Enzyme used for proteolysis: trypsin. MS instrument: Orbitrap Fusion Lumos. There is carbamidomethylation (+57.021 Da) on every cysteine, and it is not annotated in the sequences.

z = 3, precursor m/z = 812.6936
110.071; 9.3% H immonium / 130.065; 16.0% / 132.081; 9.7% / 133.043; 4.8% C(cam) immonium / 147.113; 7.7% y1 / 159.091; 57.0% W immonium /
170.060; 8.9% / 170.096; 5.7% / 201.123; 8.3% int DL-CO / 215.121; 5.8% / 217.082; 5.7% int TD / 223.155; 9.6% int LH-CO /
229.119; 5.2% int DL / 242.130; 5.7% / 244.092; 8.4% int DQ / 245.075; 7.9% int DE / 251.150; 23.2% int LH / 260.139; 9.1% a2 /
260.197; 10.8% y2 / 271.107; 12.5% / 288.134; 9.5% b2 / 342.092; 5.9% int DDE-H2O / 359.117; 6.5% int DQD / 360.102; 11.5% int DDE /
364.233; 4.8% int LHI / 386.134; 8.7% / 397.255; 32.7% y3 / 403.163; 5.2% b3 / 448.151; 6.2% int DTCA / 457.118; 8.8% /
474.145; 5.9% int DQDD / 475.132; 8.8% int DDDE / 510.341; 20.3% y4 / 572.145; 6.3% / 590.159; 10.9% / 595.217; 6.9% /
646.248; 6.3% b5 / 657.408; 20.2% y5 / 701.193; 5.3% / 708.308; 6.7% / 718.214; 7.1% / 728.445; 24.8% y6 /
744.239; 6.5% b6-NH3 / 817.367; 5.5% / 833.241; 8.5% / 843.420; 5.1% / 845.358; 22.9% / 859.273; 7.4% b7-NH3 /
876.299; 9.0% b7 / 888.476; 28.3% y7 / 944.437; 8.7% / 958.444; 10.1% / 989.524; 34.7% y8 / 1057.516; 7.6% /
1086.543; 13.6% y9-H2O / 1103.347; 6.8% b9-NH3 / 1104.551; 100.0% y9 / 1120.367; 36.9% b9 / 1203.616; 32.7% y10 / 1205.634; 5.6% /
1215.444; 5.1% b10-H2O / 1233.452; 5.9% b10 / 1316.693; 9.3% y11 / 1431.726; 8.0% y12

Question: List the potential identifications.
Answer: WTDQDDDEDLVDTCAFLHIK
Confidence in the match: 0.99

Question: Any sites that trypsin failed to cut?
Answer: It has none.

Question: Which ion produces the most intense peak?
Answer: At m/z 1104.551: y9, corresponding to the last 9 residues (DTCAFLHIK), charge 1+.

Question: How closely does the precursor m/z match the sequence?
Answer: Calc. m/z 812.6935, error +0.1 ppm.